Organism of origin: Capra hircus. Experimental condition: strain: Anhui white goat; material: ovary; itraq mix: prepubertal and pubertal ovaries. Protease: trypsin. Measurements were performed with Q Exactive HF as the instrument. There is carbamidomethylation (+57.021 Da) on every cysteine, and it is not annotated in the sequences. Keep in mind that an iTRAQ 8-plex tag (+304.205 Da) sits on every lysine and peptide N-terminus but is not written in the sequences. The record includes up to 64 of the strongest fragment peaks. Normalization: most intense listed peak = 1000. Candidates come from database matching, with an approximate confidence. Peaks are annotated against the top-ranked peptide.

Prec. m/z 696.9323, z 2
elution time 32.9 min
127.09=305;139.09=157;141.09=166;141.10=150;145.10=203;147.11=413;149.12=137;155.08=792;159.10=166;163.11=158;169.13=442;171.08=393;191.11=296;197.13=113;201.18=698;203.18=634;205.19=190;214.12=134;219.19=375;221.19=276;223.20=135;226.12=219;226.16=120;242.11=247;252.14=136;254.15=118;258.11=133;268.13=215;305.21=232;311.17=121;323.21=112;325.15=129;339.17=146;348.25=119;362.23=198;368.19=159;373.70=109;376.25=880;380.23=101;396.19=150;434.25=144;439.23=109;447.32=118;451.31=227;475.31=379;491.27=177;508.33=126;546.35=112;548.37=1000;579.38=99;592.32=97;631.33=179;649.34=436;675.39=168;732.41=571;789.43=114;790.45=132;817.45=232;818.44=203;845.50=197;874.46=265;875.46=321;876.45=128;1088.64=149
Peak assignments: 548.37 [y2] | 376.25 [b1] | 732.41 [b5] | 475.31 [b2] | 305.21 [whole tag] | 451.31 [y1] | 845.50 [b6] | 675.39 [b4] | 348.25 [a1] | 447.32 [a2] | 546.35 [b3]
Hits: {"AVAEGIPK": 0.99}
PTMs: only the fixed ones
Elemental formula: C49[13C]14H109N15[15N]2O17
Calculated mass: 1391.8598 Da
Intensity explained: 26%
Backbone bonds with an ion: 7 of 7
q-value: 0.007
Protein match: Methylmalonyl-CoA mutase, mitochondrial (MMUT, A0A452FS81)
Measured neutral mass: 1391.850 Da